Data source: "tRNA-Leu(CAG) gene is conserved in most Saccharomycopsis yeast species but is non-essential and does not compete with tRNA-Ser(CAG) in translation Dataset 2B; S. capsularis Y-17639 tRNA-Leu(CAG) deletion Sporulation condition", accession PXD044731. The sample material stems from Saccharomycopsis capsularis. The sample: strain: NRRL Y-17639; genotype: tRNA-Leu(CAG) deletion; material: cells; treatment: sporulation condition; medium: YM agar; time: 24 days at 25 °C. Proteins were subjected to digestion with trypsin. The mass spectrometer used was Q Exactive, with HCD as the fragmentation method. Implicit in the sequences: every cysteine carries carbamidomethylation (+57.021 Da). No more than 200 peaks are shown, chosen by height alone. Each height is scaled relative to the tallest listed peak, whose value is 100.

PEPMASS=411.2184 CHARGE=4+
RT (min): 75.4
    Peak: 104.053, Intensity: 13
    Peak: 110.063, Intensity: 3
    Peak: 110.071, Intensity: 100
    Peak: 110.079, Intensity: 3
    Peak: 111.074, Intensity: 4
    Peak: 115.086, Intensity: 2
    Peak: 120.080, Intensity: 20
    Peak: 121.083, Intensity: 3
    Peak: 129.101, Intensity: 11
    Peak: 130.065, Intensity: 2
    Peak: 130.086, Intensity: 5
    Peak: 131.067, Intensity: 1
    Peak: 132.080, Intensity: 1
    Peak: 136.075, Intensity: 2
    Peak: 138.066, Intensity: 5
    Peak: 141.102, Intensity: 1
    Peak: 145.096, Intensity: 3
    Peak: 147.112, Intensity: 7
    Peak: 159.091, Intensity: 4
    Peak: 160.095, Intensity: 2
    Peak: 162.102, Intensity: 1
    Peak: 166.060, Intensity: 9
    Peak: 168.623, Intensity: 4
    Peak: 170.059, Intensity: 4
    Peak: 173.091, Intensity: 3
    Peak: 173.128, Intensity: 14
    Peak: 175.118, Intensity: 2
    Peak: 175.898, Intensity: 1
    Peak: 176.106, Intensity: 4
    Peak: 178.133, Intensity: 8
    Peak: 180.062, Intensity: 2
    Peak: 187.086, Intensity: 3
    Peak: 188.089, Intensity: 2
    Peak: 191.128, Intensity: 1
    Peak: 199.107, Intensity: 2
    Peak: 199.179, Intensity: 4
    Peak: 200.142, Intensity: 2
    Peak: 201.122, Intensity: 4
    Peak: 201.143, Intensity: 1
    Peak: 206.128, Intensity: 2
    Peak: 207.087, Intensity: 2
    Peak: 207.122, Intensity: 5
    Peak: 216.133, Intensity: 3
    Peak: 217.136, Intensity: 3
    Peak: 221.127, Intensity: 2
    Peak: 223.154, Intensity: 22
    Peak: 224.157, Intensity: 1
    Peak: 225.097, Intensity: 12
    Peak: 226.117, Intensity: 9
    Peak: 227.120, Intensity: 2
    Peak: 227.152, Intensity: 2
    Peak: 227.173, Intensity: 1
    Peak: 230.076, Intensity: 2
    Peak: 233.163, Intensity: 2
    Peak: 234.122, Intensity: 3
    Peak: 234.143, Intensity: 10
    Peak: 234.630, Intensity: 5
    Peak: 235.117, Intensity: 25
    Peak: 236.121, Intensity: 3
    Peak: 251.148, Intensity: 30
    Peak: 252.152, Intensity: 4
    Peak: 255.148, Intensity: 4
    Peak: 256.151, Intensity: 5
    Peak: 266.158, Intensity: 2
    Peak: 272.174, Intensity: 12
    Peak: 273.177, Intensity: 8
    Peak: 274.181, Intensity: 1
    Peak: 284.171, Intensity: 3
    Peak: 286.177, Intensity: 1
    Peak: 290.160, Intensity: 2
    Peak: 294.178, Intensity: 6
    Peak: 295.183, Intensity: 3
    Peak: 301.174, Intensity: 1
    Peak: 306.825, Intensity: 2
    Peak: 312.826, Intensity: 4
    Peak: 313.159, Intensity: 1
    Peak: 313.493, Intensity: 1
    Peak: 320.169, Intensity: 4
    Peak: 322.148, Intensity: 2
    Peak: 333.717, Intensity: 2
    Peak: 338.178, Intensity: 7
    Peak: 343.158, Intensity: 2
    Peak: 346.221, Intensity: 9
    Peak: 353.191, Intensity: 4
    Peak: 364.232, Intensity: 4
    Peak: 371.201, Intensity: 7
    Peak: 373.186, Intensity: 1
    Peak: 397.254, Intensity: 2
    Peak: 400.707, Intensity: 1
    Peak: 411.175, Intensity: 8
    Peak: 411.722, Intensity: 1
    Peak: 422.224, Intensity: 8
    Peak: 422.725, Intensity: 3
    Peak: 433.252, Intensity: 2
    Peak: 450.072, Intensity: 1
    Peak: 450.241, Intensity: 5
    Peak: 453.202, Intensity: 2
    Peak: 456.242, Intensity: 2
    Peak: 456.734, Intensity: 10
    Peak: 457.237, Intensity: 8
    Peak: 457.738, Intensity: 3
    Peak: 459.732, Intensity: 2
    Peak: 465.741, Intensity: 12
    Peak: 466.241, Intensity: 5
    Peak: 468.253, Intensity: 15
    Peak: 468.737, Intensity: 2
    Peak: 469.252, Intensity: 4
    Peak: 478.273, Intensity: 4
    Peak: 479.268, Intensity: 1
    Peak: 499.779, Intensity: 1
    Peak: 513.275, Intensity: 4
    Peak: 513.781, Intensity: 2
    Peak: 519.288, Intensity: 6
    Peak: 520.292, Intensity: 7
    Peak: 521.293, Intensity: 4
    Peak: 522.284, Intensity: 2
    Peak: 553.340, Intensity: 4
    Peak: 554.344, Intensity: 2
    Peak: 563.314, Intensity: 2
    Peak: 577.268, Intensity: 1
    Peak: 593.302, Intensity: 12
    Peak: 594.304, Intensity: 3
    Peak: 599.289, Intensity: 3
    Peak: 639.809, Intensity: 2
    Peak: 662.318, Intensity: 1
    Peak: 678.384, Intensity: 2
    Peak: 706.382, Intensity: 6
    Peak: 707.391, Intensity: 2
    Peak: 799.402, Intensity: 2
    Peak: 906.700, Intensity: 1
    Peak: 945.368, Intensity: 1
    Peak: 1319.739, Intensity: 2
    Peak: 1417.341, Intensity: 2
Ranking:
1. HLINDLHALM(+15.99)PHSK: good
PTMs: oxidation on M10
Elemental formula: C72H116N22O20S
Mass error: -0.7 ppm
Explained intensity: 56%
Residues whose order the peaks leave open: H1-L2, A8-M10
Marked peaks:
M immonium	104.05
H immonium	110.07
H immonium isotope	111.07
y1-H2O+	129.10
y1-NH3+	130.09
y1+	147.11
int. LI-CO	199.18
int. HS-H2O	207.09
int. PH-CO	207.12
y2-H2O+	216.13
a2+	223.15
a2+ isotope	224.16
int. HS	225.10
y4-NH3++	226.12
int. LI	227.17
int. ND	230.08
y2+	234.14
y4++	234.63
int. PH	235.12
int. PH isotope	236.12
b2+	251.15
b2+ isotope	252.15
y8+++	312.83
y8+++ isotope	313.16
y8+++ 2nd isotope	313.49
int. PHS	322.15
int. IND	343.16
b3-H2O+	346.22
y3-H2O+	353.19
b3+	364.23
y3+	371.20
b7++	422.22
b7++ isotope	422.73
y4-H2O+	450.24
int. LIND	456.24
y8-H2O++	459.73
y4+	468.25
y8++	468.74
y4+ isotope	469.25
b4+	478.27
b5+	593.30
b5+ isotope	594.30
y11++	639.81
a6+	678.38
b6+	706.38
b6+ isotope	707.39
y7+	799.40